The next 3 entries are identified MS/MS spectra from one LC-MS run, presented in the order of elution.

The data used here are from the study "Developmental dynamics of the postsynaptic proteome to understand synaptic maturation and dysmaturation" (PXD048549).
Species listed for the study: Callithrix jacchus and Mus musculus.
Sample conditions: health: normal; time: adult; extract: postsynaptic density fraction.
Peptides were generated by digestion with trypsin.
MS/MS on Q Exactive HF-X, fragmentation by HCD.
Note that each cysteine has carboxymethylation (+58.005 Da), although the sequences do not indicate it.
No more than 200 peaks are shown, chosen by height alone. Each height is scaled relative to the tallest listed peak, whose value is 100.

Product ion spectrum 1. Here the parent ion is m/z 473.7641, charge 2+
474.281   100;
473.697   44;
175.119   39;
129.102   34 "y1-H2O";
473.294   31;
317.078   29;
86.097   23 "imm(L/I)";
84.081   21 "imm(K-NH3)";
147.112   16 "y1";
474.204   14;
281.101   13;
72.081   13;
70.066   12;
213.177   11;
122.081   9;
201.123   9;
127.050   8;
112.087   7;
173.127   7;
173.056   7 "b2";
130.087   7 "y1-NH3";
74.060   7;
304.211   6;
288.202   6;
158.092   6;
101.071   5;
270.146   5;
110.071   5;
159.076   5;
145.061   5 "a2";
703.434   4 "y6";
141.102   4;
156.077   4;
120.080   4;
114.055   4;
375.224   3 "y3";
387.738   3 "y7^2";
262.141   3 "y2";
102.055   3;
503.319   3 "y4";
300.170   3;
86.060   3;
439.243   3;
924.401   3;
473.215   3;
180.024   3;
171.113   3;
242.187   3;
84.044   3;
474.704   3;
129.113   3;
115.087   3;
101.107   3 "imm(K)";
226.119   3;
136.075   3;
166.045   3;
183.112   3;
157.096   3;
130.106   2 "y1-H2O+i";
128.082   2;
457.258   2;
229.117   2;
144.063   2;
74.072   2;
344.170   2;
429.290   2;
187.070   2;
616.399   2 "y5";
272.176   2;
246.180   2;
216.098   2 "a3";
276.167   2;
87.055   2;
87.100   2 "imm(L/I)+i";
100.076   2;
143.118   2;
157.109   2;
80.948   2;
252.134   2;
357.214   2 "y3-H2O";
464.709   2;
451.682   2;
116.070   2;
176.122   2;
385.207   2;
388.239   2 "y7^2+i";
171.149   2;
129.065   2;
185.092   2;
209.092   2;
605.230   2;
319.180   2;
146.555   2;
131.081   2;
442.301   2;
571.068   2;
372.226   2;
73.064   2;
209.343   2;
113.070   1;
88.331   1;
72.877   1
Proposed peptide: GDASLKLDK - almost certain, 99%
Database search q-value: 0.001
Protein match: Leukocyte surface antigen CD47 (CD47, A0A5F4WJ54)

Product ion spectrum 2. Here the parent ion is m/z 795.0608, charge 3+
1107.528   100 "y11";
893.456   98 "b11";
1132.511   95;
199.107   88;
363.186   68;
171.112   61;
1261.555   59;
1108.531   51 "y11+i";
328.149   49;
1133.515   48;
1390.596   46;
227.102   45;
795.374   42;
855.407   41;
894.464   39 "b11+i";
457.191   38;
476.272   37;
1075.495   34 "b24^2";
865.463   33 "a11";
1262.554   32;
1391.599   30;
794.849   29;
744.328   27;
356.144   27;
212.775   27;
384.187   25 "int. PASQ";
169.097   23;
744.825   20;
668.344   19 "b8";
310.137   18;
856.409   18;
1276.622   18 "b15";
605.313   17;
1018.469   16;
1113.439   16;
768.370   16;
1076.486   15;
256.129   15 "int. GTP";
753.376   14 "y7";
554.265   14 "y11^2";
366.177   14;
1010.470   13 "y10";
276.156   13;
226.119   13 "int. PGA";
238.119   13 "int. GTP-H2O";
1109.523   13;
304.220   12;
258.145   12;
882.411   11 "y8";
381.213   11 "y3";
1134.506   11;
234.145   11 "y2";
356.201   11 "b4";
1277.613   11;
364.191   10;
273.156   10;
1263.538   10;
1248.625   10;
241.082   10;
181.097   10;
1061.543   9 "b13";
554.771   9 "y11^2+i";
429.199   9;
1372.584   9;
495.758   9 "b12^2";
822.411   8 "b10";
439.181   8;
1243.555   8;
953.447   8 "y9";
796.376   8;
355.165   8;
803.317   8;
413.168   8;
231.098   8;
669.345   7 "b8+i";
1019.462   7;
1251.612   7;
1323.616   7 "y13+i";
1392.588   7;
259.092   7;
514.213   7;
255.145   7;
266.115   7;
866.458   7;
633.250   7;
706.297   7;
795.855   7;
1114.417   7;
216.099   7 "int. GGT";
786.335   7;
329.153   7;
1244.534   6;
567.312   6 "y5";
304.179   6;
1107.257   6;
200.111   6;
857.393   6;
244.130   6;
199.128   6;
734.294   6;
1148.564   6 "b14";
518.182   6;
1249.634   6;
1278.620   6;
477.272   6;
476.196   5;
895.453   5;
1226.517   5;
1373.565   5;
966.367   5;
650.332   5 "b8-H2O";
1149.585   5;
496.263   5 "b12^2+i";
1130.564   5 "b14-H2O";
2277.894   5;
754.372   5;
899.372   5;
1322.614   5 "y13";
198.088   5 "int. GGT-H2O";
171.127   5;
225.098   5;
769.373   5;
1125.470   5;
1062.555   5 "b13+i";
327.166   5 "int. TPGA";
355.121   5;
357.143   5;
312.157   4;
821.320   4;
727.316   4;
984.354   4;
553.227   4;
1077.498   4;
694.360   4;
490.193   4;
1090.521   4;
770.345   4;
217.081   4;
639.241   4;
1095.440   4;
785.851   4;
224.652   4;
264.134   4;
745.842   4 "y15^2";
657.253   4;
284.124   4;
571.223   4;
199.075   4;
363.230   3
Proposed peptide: AGARPGGTPGAPASQPGAEGESVFSK - almost certain, 99%
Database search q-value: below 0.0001
Protein match: Bassoon presynaptic cytomatrix protein (BSN, F6T4B8)
Looks chimeric with: TPEEGGYSYEISEK [z=2] - b2 199.11, y2 276.16, b3 328.15, y3 363.19, b4 457.19, y4 476.27, b5 514.21, y5 605.31, b7 734.29, y6 768.37, y7 855.41, y8 1018.47, y10 1132.51, b11 1226.52, y11 1261.56, y12 1390.60

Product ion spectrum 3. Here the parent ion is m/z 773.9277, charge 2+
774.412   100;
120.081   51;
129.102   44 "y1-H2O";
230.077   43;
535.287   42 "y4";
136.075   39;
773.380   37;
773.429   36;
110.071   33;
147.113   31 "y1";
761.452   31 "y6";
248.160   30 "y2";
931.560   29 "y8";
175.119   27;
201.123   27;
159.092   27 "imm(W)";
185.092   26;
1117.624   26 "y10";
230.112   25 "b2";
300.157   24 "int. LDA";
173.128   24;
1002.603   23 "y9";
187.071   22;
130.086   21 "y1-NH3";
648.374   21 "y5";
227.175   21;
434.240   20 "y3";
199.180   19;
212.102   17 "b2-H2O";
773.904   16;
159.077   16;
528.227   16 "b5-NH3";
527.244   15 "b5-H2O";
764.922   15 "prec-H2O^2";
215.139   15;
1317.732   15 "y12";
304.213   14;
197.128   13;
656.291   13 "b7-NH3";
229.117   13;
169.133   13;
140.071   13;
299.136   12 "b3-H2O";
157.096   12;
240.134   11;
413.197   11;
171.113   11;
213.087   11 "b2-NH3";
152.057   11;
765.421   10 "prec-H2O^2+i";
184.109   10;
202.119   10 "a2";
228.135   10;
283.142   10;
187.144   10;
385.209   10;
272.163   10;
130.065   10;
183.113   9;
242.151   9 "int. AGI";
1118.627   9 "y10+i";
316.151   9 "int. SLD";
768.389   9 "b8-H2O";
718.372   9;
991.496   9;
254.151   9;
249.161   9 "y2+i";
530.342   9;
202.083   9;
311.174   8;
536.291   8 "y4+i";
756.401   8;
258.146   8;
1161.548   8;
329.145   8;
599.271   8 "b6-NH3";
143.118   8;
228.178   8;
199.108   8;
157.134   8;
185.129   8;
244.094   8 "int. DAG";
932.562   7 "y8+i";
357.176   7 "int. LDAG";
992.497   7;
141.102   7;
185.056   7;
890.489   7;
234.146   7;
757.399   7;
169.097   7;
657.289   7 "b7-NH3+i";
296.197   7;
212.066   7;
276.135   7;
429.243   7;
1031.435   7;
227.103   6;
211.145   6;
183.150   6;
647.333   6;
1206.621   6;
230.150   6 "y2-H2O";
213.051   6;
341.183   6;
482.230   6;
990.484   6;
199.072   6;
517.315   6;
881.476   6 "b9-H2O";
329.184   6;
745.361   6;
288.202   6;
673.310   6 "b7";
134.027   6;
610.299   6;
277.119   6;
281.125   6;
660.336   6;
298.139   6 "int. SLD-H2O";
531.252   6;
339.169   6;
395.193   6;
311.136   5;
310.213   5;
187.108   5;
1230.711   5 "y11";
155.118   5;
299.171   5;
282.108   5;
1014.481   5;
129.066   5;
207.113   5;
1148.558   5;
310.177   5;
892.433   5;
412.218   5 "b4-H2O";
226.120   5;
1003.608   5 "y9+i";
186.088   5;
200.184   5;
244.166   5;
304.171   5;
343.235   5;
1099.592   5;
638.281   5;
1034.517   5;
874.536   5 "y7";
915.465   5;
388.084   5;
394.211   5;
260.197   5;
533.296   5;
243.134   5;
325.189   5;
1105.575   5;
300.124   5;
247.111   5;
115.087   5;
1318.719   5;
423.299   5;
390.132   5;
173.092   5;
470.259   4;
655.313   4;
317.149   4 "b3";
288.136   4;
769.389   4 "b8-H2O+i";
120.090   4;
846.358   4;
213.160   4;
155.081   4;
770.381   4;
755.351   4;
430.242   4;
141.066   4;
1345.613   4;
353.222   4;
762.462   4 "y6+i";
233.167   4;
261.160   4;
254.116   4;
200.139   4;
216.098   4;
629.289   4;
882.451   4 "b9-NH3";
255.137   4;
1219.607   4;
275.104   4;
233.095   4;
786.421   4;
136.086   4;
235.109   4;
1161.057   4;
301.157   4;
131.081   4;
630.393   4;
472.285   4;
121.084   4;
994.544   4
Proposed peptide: QTSLDAGILITWTK - almost certain, 99%
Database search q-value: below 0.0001
Protein match: hexokinase (HK1, F7A7M9)